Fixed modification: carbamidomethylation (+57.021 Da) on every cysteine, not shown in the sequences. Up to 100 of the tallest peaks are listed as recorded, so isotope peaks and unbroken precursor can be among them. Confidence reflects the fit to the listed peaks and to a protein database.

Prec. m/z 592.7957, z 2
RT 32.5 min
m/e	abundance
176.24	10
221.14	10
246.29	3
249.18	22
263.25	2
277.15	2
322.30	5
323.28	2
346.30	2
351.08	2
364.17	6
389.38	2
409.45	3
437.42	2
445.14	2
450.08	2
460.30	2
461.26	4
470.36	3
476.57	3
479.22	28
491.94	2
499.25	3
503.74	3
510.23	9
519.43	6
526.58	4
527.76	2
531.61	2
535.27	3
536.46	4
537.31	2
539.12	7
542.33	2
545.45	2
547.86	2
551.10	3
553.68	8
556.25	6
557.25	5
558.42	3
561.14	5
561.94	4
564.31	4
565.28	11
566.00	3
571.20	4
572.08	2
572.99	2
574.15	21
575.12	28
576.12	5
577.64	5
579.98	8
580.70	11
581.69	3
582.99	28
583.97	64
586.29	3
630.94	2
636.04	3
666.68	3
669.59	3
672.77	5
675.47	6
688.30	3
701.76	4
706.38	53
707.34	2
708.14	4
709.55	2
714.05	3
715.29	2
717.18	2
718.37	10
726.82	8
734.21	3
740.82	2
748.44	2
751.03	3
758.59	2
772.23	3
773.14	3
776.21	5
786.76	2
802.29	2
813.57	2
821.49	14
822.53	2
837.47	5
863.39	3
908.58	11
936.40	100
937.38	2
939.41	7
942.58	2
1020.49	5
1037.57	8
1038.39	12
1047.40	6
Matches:
* FTDDPVTYVK (0.99)
Monoisotopic mass: 1183.5761 Da
Precursor error: +0.6 ppm
Explained intensity: 47%
Bond coverage: 7 of 9
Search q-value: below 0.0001
Neutral mass: 1183.577 Da
Peaks accounted for:
221.14	a2
246.29	y2
249.18	b2
364.17	b3
461.26	b4-H2O
479.22	b4
510.23	y4
583.97	precursor-H2O++
706.38	y6
707.34	y6 13C
821.49	y7
822.53	y7 13C
936.40	y8
937.38	y8 13C
939.41	b8
1037.57	y9
1038.39	b9

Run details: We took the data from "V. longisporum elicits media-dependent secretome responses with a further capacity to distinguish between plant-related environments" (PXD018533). The origin of the sample is Verticillium longisporum. Supernatant proteins precipitated with TCA/acetone, separated by 12% SDS-PAGE, lanes cut into ten slices, in-gel trypsin digestion; C18 PepMap nano-LC with LTQ Velos Pro MS/MS; Proteome Discoverer Sequest/Mascot search, spectral counting. Sample conditions: strain: Vl43; material: culture supernatant (exoproteome); medium: simulated xylem medium; time: 4 days in test medium after 4 days pre-culture. The proteins were cleaved with trypsin. Measured on LTQ Orbitrap Velos (CID). Expect fragment mass errors of up to 0.5 m/z.